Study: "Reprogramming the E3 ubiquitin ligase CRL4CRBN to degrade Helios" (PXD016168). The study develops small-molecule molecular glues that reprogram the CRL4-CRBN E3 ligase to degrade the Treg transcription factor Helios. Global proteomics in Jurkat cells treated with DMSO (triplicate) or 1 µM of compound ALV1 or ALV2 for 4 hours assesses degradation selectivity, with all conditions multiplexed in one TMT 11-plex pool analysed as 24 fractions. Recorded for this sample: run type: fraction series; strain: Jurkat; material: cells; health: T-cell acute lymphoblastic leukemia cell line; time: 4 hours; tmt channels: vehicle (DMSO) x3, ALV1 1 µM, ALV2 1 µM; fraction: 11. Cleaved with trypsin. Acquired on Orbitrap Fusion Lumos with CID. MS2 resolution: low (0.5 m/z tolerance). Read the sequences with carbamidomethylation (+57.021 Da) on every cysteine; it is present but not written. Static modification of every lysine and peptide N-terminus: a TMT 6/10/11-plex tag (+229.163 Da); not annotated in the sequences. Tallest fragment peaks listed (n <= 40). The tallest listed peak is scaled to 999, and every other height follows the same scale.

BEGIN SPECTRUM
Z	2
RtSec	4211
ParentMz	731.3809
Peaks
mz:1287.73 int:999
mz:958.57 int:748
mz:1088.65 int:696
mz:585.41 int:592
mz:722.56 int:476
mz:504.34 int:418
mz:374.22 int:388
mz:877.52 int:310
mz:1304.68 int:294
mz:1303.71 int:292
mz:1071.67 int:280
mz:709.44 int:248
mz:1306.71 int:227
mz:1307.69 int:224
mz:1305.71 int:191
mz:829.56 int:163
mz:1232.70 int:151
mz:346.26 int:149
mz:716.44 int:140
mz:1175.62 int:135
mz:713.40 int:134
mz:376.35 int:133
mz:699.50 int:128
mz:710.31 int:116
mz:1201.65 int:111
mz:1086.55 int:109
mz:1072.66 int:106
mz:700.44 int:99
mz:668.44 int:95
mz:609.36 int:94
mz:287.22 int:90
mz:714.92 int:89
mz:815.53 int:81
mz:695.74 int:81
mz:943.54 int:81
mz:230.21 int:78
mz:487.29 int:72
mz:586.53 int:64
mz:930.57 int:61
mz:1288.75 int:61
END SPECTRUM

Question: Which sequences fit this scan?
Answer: GSPNPFEITDR, 99%

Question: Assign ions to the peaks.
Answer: 287.22 b(1); 346.26 a(2); 374.22 b(2); 504.34 y(4); 585.41 b(4); 586.53 b(4) isotope; 722.56 prec-H2O++; 829.56 b(6); 877.52 y(7); 930.57 a(7); 958.57 b(7); 1071.67 b(8); 1072.66 b(8) isotope; 1088.65 y(9); 1175.62 y(10); 1287.73 b(10); 1288.75 b(10) isotope

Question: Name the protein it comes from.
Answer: Transmembrane protein 104 (TMEM104, Q8NE00), residues 119 to 129.